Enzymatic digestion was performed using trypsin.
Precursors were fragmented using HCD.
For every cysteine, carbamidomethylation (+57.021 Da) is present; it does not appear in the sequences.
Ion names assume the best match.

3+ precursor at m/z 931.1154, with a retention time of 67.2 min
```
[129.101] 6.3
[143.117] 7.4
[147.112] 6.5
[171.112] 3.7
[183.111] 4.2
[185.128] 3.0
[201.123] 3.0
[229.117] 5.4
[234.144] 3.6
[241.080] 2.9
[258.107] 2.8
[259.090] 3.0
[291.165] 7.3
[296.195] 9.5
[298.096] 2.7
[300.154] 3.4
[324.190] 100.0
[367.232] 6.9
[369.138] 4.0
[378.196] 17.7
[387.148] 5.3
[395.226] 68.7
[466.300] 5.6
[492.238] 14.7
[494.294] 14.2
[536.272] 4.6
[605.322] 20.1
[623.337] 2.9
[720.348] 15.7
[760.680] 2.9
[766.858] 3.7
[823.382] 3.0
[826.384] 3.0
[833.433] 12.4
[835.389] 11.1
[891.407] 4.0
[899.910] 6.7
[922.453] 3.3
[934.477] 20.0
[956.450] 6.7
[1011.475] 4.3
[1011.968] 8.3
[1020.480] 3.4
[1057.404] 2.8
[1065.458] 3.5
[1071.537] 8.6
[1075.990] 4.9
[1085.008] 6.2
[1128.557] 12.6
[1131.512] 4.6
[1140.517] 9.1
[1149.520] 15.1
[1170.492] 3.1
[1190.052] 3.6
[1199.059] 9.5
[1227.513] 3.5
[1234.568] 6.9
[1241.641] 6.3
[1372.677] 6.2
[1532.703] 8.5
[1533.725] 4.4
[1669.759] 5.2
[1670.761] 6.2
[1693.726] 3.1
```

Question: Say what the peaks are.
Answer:
324.190 → b3
395.226 → b4
605.322 → y6
934.477 → y9
378.196 → y4
720.348 → y7
1149.520 → y20(2+)
492.238 → y5
494.294 → b5
1128.557 → y11
833.433 → y8
835.389 → y15(2+)
296.195 → a3
1199.059 → y21(2+)
1140.517 → y20-H2O(2+)
1071.537 → y10
1532.703 → y14
1011.968 → y18-NH3(2+)
143.117 → internal AV-CO
291.165 → y3
1234.568 → y22(2+)
367.232 → a4
899.910 → y16(2+)
956.450 → y17(2+)
147.112 → y1
129.101 → y1-H2O
1241.641 → y12
1670.761 → y15 13C
1085.008 → y19(2+)
1372.677 → y13
466.300 → a5
229.117 → internal VE
387.148 → internal EEQ
1669.759 → y15
1075.990 → y19-H2O(2+)
536.272 → y10(2+)
1011.475 → y18-H2O(2+)
183.111 → a2
369.138 → internal EEQ-H2O
766.858 → y14(2+)
171.112 → internal AV
234.144 → y2
1190.052 → y21-H2O(2+)
300.154 → internal AVE
1020.480 → y18(2+)
259.090 → internal EE
823.382 → b14-H2O(2+)
185.128 → internal LA
201.123 → internal VE-CO
826.384 → y15-H2O(2+)
241.080 → internal EE-H2O
623.337 → b6
258.107 → internal EQ
298.096 → internal HC

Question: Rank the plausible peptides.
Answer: [Gln->pyro-Glu]-QVLAVEEQLEHCMLGHTIDLNSGSK
Estimated confidence: firm, 99%

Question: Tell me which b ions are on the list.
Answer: b3, b4, b5 and b6.

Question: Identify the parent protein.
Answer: Ras-related protein Rab-9B (RAB9B, Q9NP90), residues 171 to 195.